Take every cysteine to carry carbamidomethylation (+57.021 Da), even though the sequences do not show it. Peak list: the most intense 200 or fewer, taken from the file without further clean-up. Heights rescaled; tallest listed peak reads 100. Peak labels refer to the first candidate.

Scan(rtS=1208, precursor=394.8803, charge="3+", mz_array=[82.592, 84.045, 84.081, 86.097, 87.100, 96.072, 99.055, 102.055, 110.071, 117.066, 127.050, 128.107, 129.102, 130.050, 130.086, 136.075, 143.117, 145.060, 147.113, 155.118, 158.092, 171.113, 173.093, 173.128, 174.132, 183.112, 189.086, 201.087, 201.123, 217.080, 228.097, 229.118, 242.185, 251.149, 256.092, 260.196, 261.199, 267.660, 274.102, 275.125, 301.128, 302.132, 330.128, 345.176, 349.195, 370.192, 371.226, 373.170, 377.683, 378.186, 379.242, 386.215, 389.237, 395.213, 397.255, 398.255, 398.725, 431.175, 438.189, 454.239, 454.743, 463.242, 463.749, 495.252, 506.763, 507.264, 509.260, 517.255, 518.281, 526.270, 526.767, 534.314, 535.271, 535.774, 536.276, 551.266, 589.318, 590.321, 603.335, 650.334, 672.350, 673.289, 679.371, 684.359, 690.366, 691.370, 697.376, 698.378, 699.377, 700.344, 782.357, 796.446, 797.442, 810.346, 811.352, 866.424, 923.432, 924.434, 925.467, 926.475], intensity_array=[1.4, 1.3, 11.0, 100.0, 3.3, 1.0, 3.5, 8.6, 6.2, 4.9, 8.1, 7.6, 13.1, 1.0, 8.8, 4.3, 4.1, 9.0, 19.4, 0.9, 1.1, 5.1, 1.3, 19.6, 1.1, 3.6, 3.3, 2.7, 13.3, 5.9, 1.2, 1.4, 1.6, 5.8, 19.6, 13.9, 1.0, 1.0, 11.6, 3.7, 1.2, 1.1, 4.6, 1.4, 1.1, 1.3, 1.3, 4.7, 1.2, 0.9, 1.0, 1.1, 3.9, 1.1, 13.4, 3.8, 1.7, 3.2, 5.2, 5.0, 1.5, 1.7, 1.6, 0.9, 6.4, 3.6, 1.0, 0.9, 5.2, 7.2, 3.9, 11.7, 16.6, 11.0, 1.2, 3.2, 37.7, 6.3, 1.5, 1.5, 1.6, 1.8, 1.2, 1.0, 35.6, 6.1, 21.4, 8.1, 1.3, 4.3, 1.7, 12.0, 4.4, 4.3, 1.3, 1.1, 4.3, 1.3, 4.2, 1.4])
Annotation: y1 (147.11), y2 (260.20), y3 (397.26), y4 (534.31), y4^2+ (267.66), y5 (697.38), y5^2+ (349.20), y6 (796.45), y6^2+ (398.73), y7^2+ (463.24), y8^2+ (506.76), y9^2+ (535.27), b2 (171.11), b8 (923.43), y1-H2O (129.10), y1-NH3 (130.09), y2-H2O (242.19), y3-H2O (379.24), y7-H2O^2+ (454.24), y9-H2O^2+ (526.27), a2 (143.12), internal GS-CO (117.07), internal GS-H2O (127.05), internal GS (145.06), internal SE-CO (189.09), internal SE (217.08), internal EV (229.12), internal HL (251.15), internal GSE-H2O (256.09), internal GSE (274.10), internal HH (275.13), internal YH (301.13), internal GSEV (373.17), internal YHH (438.19), imm E-H2O (84.05), imm K-NH3 (84.08), imm L/I (86.10), imm E (102.06), imm H (110.07), imm Y (136.08), imm L/I 13C (87.10), y2 13C (261.20), y3 13C (398.26), y7-H2O^2+ 13C (454.74), y8^2+ 13C (507.26), y9-H2O^2+ 13C (526.77), y9^2+ 13C (535.77), y9^2+ 13C2 (536.28), y5 13C (698.38), y5 13C2 (699.38), b8 13C (924.43)
Sequence: IGSEVYHHLK
Confidence in the match: confident, 99%
Mods: none
Precursor mass error: -0.2 ppm
Matched intensity: 67%
Neutral mass: 1181.619 Da
Order not fixed by the main ion series: none
Likely interfering peptide: VTAEELK [z=2] - b2 (201.12), y3 (389.24), y4 (518.28), y5 (589.32), y6 (690.37)

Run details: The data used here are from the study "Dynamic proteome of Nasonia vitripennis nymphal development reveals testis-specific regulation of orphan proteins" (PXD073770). The sample was obtained from Nasonia vitripennis. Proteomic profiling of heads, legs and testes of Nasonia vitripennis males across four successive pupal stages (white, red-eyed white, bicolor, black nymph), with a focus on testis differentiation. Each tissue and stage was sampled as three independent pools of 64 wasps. Proteins were cut into peptides with trypsin. The measurements were made on Q Exactive HF.